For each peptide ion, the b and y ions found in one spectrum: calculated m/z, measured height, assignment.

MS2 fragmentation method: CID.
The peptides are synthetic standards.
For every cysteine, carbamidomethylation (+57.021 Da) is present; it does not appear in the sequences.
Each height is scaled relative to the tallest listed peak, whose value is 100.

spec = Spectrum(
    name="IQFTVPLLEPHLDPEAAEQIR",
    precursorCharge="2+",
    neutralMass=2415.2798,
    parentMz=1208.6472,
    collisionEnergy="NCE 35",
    msms=[(416.2616, 1, "y_3"), (545.3042, 2, "y_4"), (571.2960, 5, "y_10++"), (589.3344, 3, "b_5"), (616.3413, 2, "y_5"), (687.3784, 7, "y_6"), (688.3519, 3, "y_12++"), (694.9005, 2, "b_12++"), (800.9403, 2, "b_14++"), (912.5553, 2, "b_8"), (913.4738, 100, "y_8"), (914.4836, 44, "y_16++"), (964.0178, 6, "y_17++"), (1014.5416, 5, "y_18++"), (1028.5007, 16, "y_9"), (1041.5979, 7, "b_9"), (1088.0758, 11, "y_19++"), (1141.5848, 6, "y_10"), (1152.1051, 1, "y_20++"), (1275.7096, 4, "b_11"), (1278.6437, 5, "y_11"), (1375.6964, 100, "y_12"), (1388.7937, 12, "b_12"), (1503.8206, 54, "b_13"), (1504.7390, 29, "y_13"), (1617.8231, 10, "y_14"), (1729.9159, 3, "b_15"), (1730.9072, 2, "y_15"), (1800.9530, 1, "b_16"), (1827.9600, 94, "y_16"), (1871.9902, 1, "b_17"), (1927.0283, 2, "y_17")]
)

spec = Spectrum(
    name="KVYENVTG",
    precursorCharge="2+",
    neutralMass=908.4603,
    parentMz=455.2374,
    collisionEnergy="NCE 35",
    msms=[(177.0870, 14, "y_2"), (276.1554, 1, "y_3"), (367.1976, 4, "b_6++"), (390.1983, 2, "y_4"), (391.2340, 2, "b_3"), (417.7214, 100, "b_7++"), (519.2409, 2, "y_5"), (520.2766, 3, "b_4"), (634.3195, 3, "b_5"), (682.3043, 2, "y_6"), (733.3879, 39, "b_6"), (834.4356, 1, "b_7")]
)

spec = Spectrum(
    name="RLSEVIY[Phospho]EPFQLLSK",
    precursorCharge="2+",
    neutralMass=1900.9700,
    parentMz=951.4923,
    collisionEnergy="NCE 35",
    msms=[(270.1924, 2, "b_2"), (347.2289, 9, "y_3"), (357.2245, 3, "b_3"), (460.3130, 12, "y_4"), (471.2282, 1, "b_7++"), (486.2671, 31, "b_4"), (535.7495, 4, "b_8++"), (584.2759, 8, "b_9++"), (585.3355, 24, "b_5"), (588.3715, 11, "y_5"), (657.8101, 10, "b_10++"), (659.3281, 1, "y_10++"), (698.4196, 36, "b_6"), (721.8394, 22, "b_11++"), (735.4399, 3, "y_6"), (773.3837, 2, "y_12++"), (778.3815, 25, "b_12++"), (816.8997, 16, "y_13++"), (832.4927, 50, "y_7"), (834.9235, 7, "b_13++"), (873.4417, 1, "y_14++"), (878.4395, 6, "b_14++"), (941.4492, 20, "b_7"), (961.5353, 5, "y_8"), (1070.4918, 100, "b_8"), (1167.5446, 3, "b_9"), (1204.5649, 14, "y_9"), (1314.6130, 33, "b_10"), (1317.6490, 18, "y_10"), (1416.7174, 15, "y_11"), (1442.6715, 31, "b_11"), (1545.7600, 2, "y_12"), (1555.7556, 21, "b_12"), (1632.7921, 12, "y_13"), (1668.8397, 26, "b_13"), (1755.8717, 1, "b_14")]
)

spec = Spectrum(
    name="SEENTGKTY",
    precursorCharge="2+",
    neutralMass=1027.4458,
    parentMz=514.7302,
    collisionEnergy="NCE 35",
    msms=[(182.0812, 29, "y_1"), (217.0819, 44, "b_2"), (234.6263, 4, "y_4++"), (283.1288, 47, "y_2"), (342.1716, 4, "y_6++"), (346.1245, 11, "b_3"), (373.6694, 6, "b_7++"), (406.6929, 3, "y_7++"), (411.2238, 6, "y_3"), (424.1932, 100, "b_8++"), (460.1674, 17, "b_4"), (468.2453, 47, "y_4"), (471.2142, 7, "y_8++"), (561.2151, 18, "b_5"), (569.2930, 12, "y_5"), (618.2366, 3, "b_6"), (683.3359, 36, "y_6"), (746.3315, 37, "b_7"), (812.3785, 62, "y_7"), (847.3792, 66, "b_8")]
)